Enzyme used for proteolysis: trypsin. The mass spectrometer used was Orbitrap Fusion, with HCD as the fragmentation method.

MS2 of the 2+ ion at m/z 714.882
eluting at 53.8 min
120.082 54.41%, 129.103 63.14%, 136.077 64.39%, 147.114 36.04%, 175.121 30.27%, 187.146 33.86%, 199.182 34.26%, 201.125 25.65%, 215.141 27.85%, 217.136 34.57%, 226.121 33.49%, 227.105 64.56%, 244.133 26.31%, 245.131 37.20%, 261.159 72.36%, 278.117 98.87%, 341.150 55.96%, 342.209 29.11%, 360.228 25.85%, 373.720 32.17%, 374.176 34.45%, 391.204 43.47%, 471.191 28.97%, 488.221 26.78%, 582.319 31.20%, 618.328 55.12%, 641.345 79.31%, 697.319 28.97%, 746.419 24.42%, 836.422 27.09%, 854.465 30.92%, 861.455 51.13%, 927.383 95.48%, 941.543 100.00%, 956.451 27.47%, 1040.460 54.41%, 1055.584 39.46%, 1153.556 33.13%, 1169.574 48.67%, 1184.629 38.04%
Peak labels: 147.114 y1 | 261.159 y2 | 360.228 y3 | 941.543 y8 | 1055.584 y9 | 1184.629 y10 | 641.345 y11 2+ | 245.131 b2 | 374.176 b3 | 488.221 b4 | 956.451 b8 | 129.103 y1-H2O | 244.133 y2-NH3 | 471.191 b4-NH3 | 217.136 a2 | 341.150 internal PEN | 342.209 internal EIV | 582.319 internal PEIEI | 120.082 immonium F
Suggested sequence: FPENPEIEIVNK, probability 99%
Elemental formula: C65H101N15O21 | Backbone bonds with an ion: 8 of 11 | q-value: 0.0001
Likely also present: ARPFPDGLAEDIDKGEVSAR (3+), giving 175.121 y1 | 618.328 y6 | 746.419 y7 | 854.465 b8 | 861.455 y8 | 1169.574 b11